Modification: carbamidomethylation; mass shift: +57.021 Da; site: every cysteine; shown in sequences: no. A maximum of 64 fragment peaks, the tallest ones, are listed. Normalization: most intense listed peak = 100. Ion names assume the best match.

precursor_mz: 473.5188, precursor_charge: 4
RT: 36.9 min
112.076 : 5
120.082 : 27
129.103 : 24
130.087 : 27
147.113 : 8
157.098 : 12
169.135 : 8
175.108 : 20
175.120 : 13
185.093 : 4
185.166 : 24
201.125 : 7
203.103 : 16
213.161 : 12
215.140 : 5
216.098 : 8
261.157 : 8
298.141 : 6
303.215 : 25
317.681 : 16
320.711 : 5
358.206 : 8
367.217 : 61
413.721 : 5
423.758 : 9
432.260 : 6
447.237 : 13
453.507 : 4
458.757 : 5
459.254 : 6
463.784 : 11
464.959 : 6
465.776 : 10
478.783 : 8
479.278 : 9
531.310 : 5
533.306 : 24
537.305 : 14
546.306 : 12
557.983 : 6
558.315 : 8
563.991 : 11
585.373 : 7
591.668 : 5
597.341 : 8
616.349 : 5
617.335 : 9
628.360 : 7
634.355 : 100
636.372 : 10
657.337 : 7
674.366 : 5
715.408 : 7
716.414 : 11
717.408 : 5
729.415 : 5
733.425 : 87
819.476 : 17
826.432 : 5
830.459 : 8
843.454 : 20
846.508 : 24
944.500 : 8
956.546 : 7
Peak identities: y(1) +R at 175.120, y(2) +K at 303.215, y(3) +E at 432.260, y(4) +T at 533.306, y(5) +T at 634.355, y(5)++ at 317.681, y(6) +V at 733.425, y(6)++ at 367.217, y(7) +L at 846.508, y(7)++ at 423.758, y(9)++ +SQ at 531.310, y(15)+++ at 597.341, b(2) +TT at 203.103, b(5) +IRL at 585.373, b(6) +M at 716.414, b(7) +N at 830.459, b(8)++ +S at 459.254, y(5)-H2O at 616.349, y(5)-NH3 at 617.335, y(6)-H2O at 715.408, y(6)-H2O++ at 358.206, y(8)-H2O at 956.546, y(8)-H2O++ at 478.783, y(8)-NH3++ at 479.278, b(2)-H2O at 185.093, a(2) at 175.108, int LV-CO at 185.166, int VT at 201.125, int LV at 213.161, int TI at 215.140, int SQ at 216.098
Likeliest peptide: TTIRLMNSQLVTTEKR
ID confidence: 0.99
Elemental formula: C79H143N25O26S | Monoisotopic mass: 1890.0357 Da | Precursor mass error: +5.5 ppm | Matched intensity: 63% | Bond coverage: 13 of 15 | Precursor neutral mass: 1890.046 Da

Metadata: The biological source of the sample is Homo sapiens. Protease used: trypsin. The experiment used HCD for fragmentation.